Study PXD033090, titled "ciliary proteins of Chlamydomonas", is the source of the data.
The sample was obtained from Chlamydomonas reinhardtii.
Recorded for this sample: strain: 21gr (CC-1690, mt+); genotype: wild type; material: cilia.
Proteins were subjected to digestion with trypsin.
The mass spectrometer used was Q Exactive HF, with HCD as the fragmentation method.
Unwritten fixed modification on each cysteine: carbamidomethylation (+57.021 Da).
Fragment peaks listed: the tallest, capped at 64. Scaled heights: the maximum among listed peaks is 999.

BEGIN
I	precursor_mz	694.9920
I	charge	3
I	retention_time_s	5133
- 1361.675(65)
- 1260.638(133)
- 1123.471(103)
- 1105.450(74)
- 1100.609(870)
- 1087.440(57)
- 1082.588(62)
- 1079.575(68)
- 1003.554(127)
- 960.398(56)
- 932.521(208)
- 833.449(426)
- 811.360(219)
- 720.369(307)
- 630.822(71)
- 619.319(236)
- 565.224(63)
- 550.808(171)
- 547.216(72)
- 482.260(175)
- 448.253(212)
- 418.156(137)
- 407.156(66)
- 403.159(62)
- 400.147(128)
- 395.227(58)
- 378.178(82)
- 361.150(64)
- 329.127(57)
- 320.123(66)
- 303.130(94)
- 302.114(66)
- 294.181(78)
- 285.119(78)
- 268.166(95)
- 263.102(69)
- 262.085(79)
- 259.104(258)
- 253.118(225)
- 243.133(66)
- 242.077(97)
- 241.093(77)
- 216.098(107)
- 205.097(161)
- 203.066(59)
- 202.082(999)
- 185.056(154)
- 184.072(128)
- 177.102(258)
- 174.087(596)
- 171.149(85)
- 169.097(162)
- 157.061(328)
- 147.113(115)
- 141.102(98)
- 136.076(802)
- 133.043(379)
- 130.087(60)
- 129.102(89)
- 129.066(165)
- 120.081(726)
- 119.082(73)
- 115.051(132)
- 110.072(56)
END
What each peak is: 147.11: y1 +K; 294.18: y2 +F; 395.23: y3 +T; 482.26: y4 +S; 619.32: y5 +H; 720.37: y6 +T; 833.45: y7 +L; 932.52: y8 +V; 1003.55: y9 +A; 1100.61: y10 +P; 550.81: y10²⁺; 1260.64: y11 +C; 630.82: y11²⁺; 1361.68: y12 +T; 202.08: b2 +NS; 259.10: b3 +G; 129.10: y1-H2O; 130.09: y1-NH3; 1082.59: y10-H2O; 184.07: b2-H2O; 185.06: b2-NH3; 241.09: b3-H2O; 242.08: b3-NH3; 174.09: a2; 141.10: internal PA-CO; 169.10: internal PA; 177.10: internal GF-CO; 203.07: internal DS; 205.10: internal GF; 216.10: internal NT; 262.09: internal TC; 263.10: internal FD; 268.17: internal PAV; 285.12: internal SNT-H2O; 303.13: internal SNT; 320.12: internal GFD; 329.13: internal CPA; 407.16: internal SGFD; 418.16: internal DSNT; 110.07: immonium H; 120.08: immonium F; 133.04: immonium C(cam)
Candidates:
* NSGFDSNTCPAVLTHSTFK (prob. 0.99)
Modifications: only the fixed ones
Molecular formula: C89H135N25O31S
Precursor mass error: +3.1 ppm
Share of listed intensity explained: 72%
From protein: Uncharacterized protein (CHLRE_02g144450v5, A8J0T8)
Residues: 72-90
Measured neutral mass: 2081.954 Da